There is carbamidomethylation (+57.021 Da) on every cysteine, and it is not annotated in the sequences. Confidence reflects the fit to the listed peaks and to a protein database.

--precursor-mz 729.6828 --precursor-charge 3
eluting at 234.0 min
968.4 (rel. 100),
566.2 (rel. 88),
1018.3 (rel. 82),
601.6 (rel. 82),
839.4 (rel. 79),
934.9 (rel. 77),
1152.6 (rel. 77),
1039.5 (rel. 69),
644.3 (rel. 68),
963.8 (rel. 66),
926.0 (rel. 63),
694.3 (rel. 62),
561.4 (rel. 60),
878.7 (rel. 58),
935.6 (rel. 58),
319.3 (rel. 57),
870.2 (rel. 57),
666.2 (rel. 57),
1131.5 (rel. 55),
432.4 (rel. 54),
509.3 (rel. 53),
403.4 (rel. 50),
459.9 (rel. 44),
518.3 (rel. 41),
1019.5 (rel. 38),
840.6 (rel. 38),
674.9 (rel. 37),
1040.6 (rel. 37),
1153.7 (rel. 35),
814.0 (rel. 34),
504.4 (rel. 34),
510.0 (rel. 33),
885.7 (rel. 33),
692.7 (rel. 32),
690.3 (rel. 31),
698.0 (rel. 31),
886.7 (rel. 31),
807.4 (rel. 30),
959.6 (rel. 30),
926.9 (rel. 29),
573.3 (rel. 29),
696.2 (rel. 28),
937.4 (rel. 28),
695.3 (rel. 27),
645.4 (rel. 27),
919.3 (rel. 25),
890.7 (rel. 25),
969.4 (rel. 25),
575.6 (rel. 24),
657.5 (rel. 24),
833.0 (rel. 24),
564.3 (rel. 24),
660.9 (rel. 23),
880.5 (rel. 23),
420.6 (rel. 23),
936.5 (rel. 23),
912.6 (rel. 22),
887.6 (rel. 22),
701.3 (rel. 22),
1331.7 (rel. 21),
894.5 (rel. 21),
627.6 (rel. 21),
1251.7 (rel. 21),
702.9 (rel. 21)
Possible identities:
1. QGENQEHLVIAEMM(+15.99)ELGSR (tentative, 55%)
2. QGENQEHLVIAEM(+15.99)MELGSR (tentative, 40%)
Same sequence; the site is what is uncertain.
Protein match: Fetal and adult testis-expressed transcript protein (FATE1, Q969F0)
Position in protein: 25-43
Observed mass: 2186.027 Da
Assignments (top candidate):
319.3	y3
432.4	y4
518.3	b9(2+)
561.4	y5
674.9	b12(2+)
814.0	b14(2+)
839.4	y7
840.6	y7+i
878.7	b15(2+)
934.9	b16(2+)
937.4	y16(2+)
963.8	b17(2+)
968.4	y8
969.4	y8+i
1039.5	y9
1040.6	y9+i
1152.6	y10
1153.7	y10+i
1251.7	y11
1331.7	b12-NH3

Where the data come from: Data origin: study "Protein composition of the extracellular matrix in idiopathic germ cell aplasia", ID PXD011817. The sample derives from Homo sapiens. OCT-embedded testis decellularized; ECM solubilized in urea/thiourea/CHAPS/Zwittergent, FASP tryptic digestion, C18 StageTip desalting; nanoLC (EasyLC) on LTQ-Orbitrap, label-free MaxQuant LFQ quantification. The protease here was trypsin. Recorded on LTQ Orbitrap. Fragment m/z values are accurate only to about 0.5.